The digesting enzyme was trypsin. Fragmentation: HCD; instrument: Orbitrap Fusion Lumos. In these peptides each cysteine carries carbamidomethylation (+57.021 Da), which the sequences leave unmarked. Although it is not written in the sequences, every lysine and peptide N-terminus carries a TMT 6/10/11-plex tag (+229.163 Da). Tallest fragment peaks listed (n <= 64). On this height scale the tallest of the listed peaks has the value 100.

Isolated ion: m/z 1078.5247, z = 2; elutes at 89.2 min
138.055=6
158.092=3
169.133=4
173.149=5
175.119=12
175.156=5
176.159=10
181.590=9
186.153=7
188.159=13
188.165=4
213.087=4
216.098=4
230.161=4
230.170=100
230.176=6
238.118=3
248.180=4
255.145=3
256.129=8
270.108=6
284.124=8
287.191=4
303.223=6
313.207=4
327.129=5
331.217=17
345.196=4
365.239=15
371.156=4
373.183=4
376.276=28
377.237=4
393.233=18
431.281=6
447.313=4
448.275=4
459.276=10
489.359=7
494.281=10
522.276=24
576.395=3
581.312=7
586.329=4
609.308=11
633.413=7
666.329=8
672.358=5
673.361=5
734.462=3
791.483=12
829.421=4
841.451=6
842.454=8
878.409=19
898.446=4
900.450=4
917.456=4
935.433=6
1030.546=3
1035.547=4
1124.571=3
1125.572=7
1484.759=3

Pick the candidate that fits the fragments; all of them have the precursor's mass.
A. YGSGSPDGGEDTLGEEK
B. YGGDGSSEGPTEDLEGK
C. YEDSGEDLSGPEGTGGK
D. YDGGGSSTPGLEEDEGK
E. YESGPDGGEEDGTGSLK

Choice E, YESGPDGGEEDGTGSLK.

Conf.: 99%
Ions assigned:
- y1 +K, 376.28
- y2 +L, 489.36
- y3 +S, 576.40
- y4 +G, 633.41
- y5 +T, 734.46
- y6 +G, 791.48
- y8 +ED, 1035.55
- b1 +Y, 393.23
- b2 +E, 522.28
- b3 +S, 609.31
- b4 +G, 666.33
- b6 +PD, 878.41
- b7 +G, 935.43
- a1, 365.24
- a2, 494.28
- a3, 581.31
- internal-GTG, 216.10
- internal-GPD, 270.11
- internal-GPDG, 327.13
- internal-ESGP, 371.16
- cleaved tag, 230.17
Likely co-fragmented peptide: TQPDGTSIPGEPASPVSQR (2+), giving y1 175.12, b2 459.28, y5 586.33, y6 673.36, b6 829.42, y8 841.45, y11 1124.57